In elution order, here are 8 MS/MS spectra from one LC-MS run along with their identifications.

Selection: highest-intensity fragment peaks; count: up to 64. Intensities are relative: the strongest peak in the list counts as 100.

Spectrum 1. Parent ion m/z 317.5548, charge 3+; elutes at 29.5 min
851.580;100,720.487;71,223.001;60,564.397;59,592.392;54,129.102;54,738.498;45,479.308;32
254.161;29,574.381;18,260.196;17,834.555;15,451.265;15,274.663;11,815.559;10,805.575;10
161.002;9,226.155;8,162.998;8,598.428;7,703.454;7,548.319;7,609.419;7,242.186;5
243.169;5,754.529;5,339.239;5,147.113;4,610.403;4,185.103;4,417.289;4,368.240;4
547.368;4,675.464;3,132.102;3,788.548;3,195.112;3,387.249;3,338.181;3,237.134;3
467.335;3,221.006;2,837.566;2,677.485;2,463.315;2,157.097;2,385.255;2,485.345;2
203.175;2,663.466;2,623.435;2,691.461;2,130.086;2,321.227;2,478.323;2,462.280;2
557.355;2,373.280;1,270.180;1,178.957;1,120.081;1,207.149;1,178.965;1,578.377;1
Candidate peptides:
1. VPRPKIKL (0.99)
Mass error: -1.2 ppm; Backbone bonds with an ion: 6 of 7
Annotation:
851.580;100 "y7",720.487;71 "internal-PRPKIK",223.001;60 "?",564.397;59 "?",592.392;54 "internal-PRPKI",129.102;54 "?",738.498;45 "?",479.308;32 "internal-PRPK"
254.161;29 "?",574.381;18 "?",260.196;17 "y2",834.555;15 "y7-NH3",451.265;15 "?",274.663;11 "?",815.559;10 "?",805.575;10 "?"
161.002;9 "?",226.155;8 "?",162.998;8 "?",598.428;7 "y5",703.454;7 "?",548.319;7 "?",609.419;7 "?",242.186;5 "y2-H2O"
243.169;5 "y2-NH3",754.529;5 "y6",339.239;5 "internal-PKI",147.113;4 "?",610.403;4 "?",185.103;4 "?",417.289;4 "?",368.240;4 "?"
547.368;4 "?",675.464;3 "?",132.102;3 "y1",788.548;3 "?",195.112;3 "?",387.249;3 "?",338.181;3 "?",237.134;3 "?"
467.335;3 "internal-PKIK",221.006;2 "?",837.566;2 "?",677.485;2 "?",463.315;2 "?",157.097;2 "?",385.255;2 "?",485.345;2 "?"
203.175;2 "?",663.466;2 "a6",623.435;2 "?",691.461;2 "b6",130.086;2 "?",321.227;2 "?",478.323;2 "?",462.280;2 "?"
557.355;2 "?",373.280;1 "y3",270.180;1 "?",178.957;1 "?",120.081;1 "?",207.149;1 "?",178.965;1 "?",578.377;1 "b5"

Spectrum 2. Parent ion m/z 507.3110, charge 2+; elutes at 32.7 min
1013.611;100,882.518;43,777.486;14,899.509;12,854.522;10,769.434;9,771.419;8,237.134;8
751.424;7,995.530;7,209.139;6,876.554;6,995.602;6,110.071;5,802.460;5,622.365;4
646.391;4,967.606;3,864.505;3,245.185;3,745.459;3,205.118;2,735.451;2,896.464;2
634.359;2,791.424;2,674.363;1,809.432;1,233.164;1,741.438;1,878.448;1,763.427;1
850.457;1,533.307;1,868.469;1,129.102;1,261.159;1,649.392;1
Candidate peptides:
1. HVKEKFLL (0.99)
Mass error: +0.5 ppm; Backbone bonds with an ion: 6 of 7; Protein: Protein FAM83H (FAM83H, Q6ZRV2)
Annotation:
1013.611;100 "precursor",882.518;43 "b7",777.486;14 "y6",899.509;12 "?",854.522;10 "a7",769.434;9 "b6",771.419;8 "?",237.134;8 "b2"
751.424;7 "b6-H2O",995.530;7 "?",209.139;6 "a2",876.554;6 "y7",995.602;6 "?",110.071;5 "immonium H",802.460;5 "?",622.365;4 "b5"
646.391;4 "?",967.606;3 "?",864.505;3 "b7-H2O",245.185;3 "y2",745.459;3 "?",205.118;2 "?",735.451;2 "?",896.464;2 "?"
634.359;2 "?",791.424;2 "?",674.363;1 "?",809.432;1 "?",233.164;1 "?",741.438;1 "a6",878.448;1 "?",763.427;1 "?"
850.457;1 "?",533.307;1 "internal-KEKF",868.469;1 "?",129.102;1 "?",261.159;1 "?",649.392;1 "y5"
Probable second peptide in the scan: ELHGKMISV, 2+, precursor 507.28. Ions: 205.118 is y2 | 634.359 is y6 | 771.419 is y7 | 809.432 is b7 | 896.464 is b8

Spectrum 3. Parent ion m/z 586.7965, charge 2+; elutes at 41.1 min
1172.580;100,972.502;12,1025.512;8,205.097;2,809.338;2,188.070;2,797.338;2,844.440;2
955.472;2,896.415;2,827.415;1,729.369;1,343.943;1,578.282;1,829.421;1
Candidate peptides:
1. AESRFPRYF (0.90)
Mass error: +0.9 ppm; Backbone bonds with an ion: 3 of 8; Protein: DNA repair protein RAD51 homolog 2 (RAD51B, O15315)
Annotation:
1172.580;100 "precursor",972.502;12 "y7",1025.512;8 "?",205.097;2 "?",809.338;2 "?",188.070;2 "?",797.338;2 "?",844.440;2 "b7"
955.472;2 "y7-NH3",896.415;2 "?",827.415;1 "b7-NH3",729.369;1 "y5",343.943;1 "?",578.282;1 "precursor-NH3 2+",829.421;1 "?"

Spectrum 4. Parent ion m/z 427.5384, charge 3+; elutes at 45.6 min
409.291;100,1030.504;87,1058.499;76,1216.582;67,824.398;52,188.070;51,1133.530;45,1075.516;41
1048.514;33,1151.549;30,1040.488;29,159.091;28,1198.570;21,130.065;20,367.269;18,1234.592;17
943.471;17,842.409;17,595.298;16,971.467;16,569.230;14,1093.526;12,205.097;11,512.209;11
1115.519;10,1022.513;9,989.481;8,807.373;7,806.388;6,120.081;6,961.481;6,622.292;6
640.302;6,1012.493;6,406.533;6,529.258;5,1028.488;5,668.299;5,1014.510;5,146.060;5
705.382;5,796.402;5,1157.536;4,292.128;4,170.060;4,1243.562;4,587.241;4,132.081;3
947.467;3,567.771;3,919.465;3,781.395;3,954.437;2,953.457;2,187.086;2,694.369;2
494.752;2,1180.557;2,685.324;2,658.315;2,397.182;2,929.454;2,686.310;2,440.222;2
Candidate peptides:
1. EERDGVRFSW (0.99)
Mass error: -0.9 ppm; Backbone bonds with an ion: 7 of 9
Annotation:
409.291;100 "?",1030.504;87 "?",1058.499;76 "b9-H2O",1216.582;67 "?",824.398;52 "b7-H2O",188.070;51 "?",1133.530;45 "?",1075.516;41 "?"
1048.514;33 "?",1151.549;30 "y9",1040.488;29 "?",159.091;28 "immonium W",1198.570;21 "?",130.065;20 "?",367.269;18 "?",1234.592;17 "?"
943.471;17 "?",842.409;17 "b7",595.298;16 "y4",971.467;16 "b8-H2O",569.230;14 "b5-H2O",1093.526;12 "?",205.097;11 "y1",512.209;11 "b4-H2O"
1115.519;10 "?",1022.513;9 "y8",989.481;8 "b8",807.373;7 "?",806.388;6 "?",120.081;6 "immonium F",961.481;6 "a8",622.292;6 "?"
640.302;6 "?",1012.493;6 "?",406.533;6 "?",529.258;5 "?",1028.488;5 "?",668.299;5 "b6-H2O",1014.510;5 "?",146.060;5 "?"
705.382;5 "?",796.402;5 "?",1157.536;4 "?",292.128;4 "y2",170.060;4 "?",1243.562;4 "?",587.241;4 "b5",132.081;3 "?"
947.467;3 "?",567.771;3 "y9-NH3 2+",919.465;3 "?",781.395;3 "?",954.437;2 "?",953.457;2 "?",187.086;2 "y1-H2O",694.369;2 "y5"
494.752;2 "?",1180.557;2 "?",685.324;2 "?",658.315;2 "a6",397.182;2 "b3-H2O",929.454;2 "?",686.310;2 "b6",440.222;2 "?"

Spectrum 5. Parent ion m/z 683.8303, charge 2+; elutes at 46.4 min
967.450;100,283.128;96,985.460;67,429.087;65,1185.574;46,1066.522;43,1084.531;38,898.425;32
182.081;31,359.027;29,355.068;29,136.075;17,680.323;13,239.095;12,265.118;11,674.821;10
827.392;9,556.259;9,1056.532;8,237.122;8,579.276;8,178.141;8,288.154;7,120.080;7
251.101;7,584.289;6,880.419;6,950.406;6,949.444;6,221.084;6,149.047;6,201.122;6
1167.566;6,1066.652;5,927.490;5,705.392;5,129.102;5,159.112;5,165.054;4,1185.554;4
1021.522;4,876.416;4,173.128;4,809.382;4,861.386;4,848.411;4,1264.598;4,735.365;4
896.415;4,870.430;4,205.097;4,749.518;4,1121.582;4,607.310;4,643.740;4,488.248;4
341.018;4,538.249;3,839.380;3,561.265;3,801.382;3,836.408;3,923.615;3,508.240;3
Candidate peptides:
1. YSEKATFASVTY (0.99)
Mass error: +0.6 ppm; Backbone bonds with an ion: 9 of 11; Protein: Dermatan-sulfate epimerase (DSE, Q9UL01)
Annotation:
967.450;100 "b9-H2O",283.128;96 "y2",985.460;67 "b9",429.087;65 "?",1185.574;46 "b11",1066.522;43 "b10-H2O",1084.531;38 "b10",898.425;32 "b8"
182.081;31 "y1",359.027;29 "?",355.068;29 "?",136.075;17 "immonium Y",680.323;13 "b6",239.095;12 "?",265.118;11 "y2-H2O",674.821;10 "precursor-H2O 2+"
827.392;9 "b7",556.259;9 "?",1056.532;8 "a10",237.122;8 "?",579.276;8 "b5",178.141;8 "?",288.154;7 "internal-SVT",120.080;7 "immonium F"
251.101;7 "b2",584.289;6 "b11-H2O 2+",880.419;6 "b8-H2O",950.406;6 "?",949.444;6 "?",221.084;6 "?",149.047;6 "?",201.122;6 "internal-VT"
1167.566;6 "b11-H2O",1066.652;5 "?",927.490;5 "?",705.392;5 "?",129.102;5 "?",159.112;5 "?",165.054;4 "?",1185.554;4 "?"
1021.522;4 "?",876.416;4 "?",173.128;4 "internal-VT-CO",809.382;4 "b7-H2O",861.386;4 "?",848.411;4 "?",1264.598;4 "?",735.365;4 "?"
896.415;4 "?",870.430;4 "a8",205.097;4 "?",749.518;4 "?",1121.582;4 "?",607.310;4 "?",643.740;4 "?",488.248;4 "?"
341.018;4 "?",538.249;3 "?",839.380;3 "?",561.265;3 "b5-H2O",801.382;3 "?",836.408;3 "?",923.615;3 "?",508.240;3 "b4"

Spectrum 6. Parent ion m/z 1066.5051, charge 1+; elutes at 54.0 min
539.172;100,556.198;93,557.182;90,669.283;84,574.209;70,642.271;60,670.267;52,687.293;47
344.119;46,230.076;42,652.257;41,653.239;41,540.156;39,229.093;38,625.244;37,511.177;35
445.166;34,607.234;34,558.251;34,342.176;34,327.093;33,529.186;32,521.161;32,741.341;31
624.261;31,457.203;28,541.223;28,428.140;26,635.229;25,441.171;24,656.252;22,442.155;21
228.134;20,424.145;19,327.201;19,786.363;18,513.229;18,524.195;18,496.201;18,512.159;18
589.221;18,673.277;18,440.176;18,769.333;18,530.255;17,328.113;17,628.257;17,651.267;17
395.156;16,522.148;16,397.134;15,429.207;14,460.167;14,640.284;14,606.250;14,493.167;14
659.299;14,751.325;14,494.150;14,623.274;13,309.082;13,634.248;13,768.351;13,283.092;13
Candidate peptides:
1. ETDNNIVVY (0.99)
Mass error: -0.0 ppm; Backbone bonds with an ion: 4 of 8; Protein: 6-pyruvoyl tetrahydrobiopterin synthase (PTS, Q03393)
Annotation:
539.172;100 "?",556.198;93 "b5-H2O",557.182;90 "b5-NH3",669.283;84 "b6-H2O",574.209;70 "b5",642.271;60 "?",670.267;52 "b6-NH3",687.293;47 "b6"
344.119;46 "internal-DNN",230.076;42 "?",652.257;41 "?",653.239;41 "?",540.156;39 "?",229.093;38 "?",625.244;37 "?",511.177;35 "?"
445.166;34 "internal-TDNN",607.234;34 "?",558.251;34 "?",342.176;34 "internal-NNI",327.093;33 "?",529.186;32 "?",521.161;32 "?",741.341;31 "?"
624.261;31 "?",457.203;28 "internal-DNNI",541.223;28 "?",428.140;26 "?",635.229;25 "?",441.171;24 "?",656.252;22 "?",442.155;21 "b4-H2O"
228.134;20 "?",424.145;19 "?",327.201;19 "internal-NIV",786.363;18 "b7",513.229;18 "?",524.195;18 "?",496.201;18 "?",512.159;18 "?"
589.221;18 "?",673.277;18 "?",440.176;18 "?",769.333;18 "b7-NH3",530.255;17 "?",328.113;17 "?",628.257;17 "?",651.267;17 "?"
395.156;16 "?",522.148;16 "?",397.134;15 "?",429.207;14 "?",460.167;14 "b4",640.284;14 "?",606.250;14 "?",493.167;14 "?"
659.299;14 "a6",751.325;14 "?",494.150;14 "?",623.274;13 "?",309.082;13 "?",634.248;13 "?",768.351;13 "b7-H2O",283.092;13 "?"

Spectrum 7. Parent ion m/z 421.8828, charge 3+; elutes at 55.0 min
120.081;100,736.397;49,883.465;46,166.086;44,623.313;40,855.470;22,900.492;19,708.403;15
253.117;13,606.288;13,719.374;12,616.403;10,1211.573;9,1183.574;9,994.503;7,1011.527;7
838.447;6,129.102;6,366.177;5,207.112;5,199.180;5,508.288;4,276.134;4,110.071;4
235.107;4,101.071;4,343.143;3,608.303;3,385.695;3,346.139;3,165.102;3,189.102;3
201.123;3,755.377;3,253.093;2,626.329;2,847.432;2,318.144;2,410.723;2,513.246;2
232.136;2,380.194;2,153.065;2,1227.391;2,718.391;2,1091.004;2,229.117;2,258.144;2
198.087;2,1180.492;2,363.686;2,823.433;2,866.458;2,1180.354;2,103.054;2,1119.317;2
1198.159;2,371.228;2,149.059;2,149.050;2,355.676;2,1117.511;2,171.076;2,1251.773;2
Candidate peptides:
1. KEIHDLFQSF (0.99)
Mass error: -2.3 ppm; Backbone bonds with an ion: 8 of 9; Protein: AarF domain-containing protein kinase 1 (ADCK1, Q86TW2)
Annotation:
120.081;100 "immonium F",736.397;49 "b6",883.465;46 "b7",166.086;44 "y1",623.313;40 "b5",855.470;22 "a7",900.492;19 "?",708.403;15 "a6"
253.117;13 "y2",606.288;13 "b5-NH3",719.374;12 "b6-NH3",616.403;10 "?",1211.573;9 "?",1183.574;9 "?",994.503;7 "b8-NH3",1011.527;7 "b8"
838.447;6 "?",129.102;6 "?",366.177;5 "internal-IHD",207.112;5 "?",199.180;5 "?",508.288;4 "b4",276.134;4 "internal-FQ",110.071;4 "immonium H"
235.107;4 "y2-H2O",101.071;4 "immonium Q",343.143;3 "?",608.303;3 "?",385.695;3 "?",346.139;3 "?",165.102;3 "?",189.102;3 "?"
201.123;3 "internal-DL-CO",755.377;3 "?",253.093;2 "internal-HD",626.329;2 "?",847.432;2 "?",318.144;2 "?",410.723;2 "?",513.246;2 "internal-HDLF"
232.136;2 "?",380.194;2 "internal-EIH",153.065;2 "?",1227.391;2 "?",718.391;2 "b6-H2O",1091.004;2 "?",229.117;2 "internal-DL",258.144;2 "b2"
198.087;2 "?",1180.492;2 "?",363.686;2 "?",823.433;2 "?",866.458;2 "?",1180.354;2 "?",103.054;2 "?",1119.317;2 "?"
1198.159;2 "?",371.228;2 "b3",149.059;2 "?",149.050;2 "?",355.676;2 "?",1117.511;2 "?",171.076;2 "?",1251.773;2 "?"

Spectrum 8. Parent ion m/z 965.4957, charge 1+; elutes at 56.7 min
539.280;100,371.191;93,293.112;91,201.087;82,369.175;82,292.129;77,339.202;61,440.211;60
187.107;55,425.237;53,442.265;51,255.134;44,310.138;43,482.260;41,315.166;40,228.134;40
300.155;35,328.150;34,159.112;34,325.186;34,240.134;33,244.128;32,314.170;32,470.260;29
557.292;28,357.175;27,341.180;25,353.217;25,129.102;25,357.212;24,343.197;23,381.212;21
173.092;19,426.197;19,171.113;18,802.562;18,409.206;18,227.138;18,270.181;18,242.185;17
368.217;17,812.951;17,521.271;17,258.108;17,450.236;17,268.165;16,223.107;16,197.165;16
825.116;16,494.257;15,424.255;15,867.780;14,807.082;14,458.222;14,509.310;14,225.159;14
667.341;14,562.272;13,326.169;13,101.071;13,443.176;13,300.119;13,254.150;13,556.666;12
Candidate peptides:
1. AELGVSVQY (0.99)
Mass error: +1.9 ppm; Backbone bonds with an ion: 6 of 8; Protein: Epididymis-specific alpha-mannosidase (MAN2B2, Q9Y2E5)
Annotation:
539.280;100 "b6-H2O",371.191;93 "b4",293.112;91 "?",201.087;82 "b2",369.175;82 "?",292.129;77 "y2-H2O",339.202;61 "?",440.211;60 "?"
187.107;55 "?",425.237;53 "?",442.265;51 "a5",255.134;44 "?",310.138;43 "y2",482.260;41 "?",315.166;40 "internal-SVQ",228.134;40 "?"
300.155;35 "internal-ELG",328.150;34 "?",159.112;34 "?",325.186;34 "?",240.134;33 "?",244.128;32 "internal-GVS",314.170;32 "b3",470.260;29 "b5"
557.292;28 "b6",357.175;27 "?",341.180;25 "?",353.217;25 "?",129.102;25 "?",357.212;24 "internal-LGVS",343.197;23 "a4",381.212;21 "?"
173.092;19 "a2",426.197;19 "?",171.113;18 "?",802.562;18 "?",409.206;18 "y3",227.138;18 "?",270.181;18 "internal-LGV",242.185;17 "?"
368.217;17 "?",812.951;17 "?",521.271;17 "?",258.108;17 "?",450.236;17 "?",268.165;16 "?",223.107;16 "?",197.165;16 "?"
825.116;16 "?",494.257;15 "?",424.255;15 "?",867.780;14 "?",807.082;14 "?",458.222;14 "?",509.310;14 "?",225.159;14 "?"
667.341;14 "?",562.272;13 "?",326.169;13 "?",101.071;13 "immonium Q",443.176;13 "?",300.119;13 "?",254.150;13 "?",556.666;12 "?"

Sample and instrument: Taxonomy: Homo sapiens. Cells lysed, HLA-I complexes immunoprecipitated with W6/32, peptides acid-eluted, RP-HPLC fractionated (odd/even pools without beta2-microglobulin), label-free LC-MS/MS on Orbitrap Fusion Lumos with de novo sequencing. Protease: none. Instrument: Orbitrap Fusion Lumos.